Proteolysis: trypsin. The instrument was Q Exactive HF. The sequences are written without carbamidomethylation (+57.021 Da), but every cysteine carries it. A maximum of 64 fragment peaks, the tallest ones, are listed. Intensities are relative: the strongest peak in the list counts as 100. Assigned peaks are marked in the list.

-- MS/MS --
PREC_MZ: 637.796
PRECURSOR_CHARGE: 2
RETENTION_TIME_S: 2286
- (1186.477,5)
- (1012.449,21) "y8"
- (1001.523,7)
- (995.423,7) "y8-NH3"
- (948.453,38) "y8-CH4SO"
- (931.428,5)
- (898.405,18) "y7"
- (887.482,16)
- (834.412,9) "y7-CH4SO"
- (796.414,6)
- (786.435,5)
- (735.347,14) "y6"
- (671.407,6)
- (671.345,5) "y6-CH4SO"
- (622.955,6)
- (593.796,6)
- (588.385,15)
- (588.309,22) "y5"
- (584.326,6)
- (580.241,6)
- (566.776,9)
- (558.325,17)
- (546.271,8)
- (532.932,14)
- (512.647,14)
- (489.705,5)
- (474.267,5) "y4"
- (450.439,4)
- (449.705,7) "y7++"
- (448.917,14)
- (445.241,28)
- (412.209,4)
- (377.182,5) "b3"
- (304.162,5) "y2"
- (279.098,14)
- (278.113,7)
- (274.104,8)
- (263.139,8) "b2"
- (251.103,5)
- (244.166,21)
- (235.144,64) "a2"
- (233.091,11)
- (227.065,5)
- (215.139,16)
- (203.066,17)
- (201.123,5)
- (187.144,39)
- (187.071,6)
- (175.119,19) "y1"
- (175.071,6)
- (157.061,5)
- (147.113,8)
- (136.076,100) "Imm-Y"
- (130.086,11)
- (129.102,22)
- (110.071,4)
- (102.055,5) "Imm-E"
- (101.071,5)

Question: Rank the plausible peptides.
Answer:
- VYNYM(ox)NAVER [0.99]

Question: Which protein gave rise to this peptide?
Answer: Cytospin-A (Specc1l, Q2KN98), residues 808 to 817.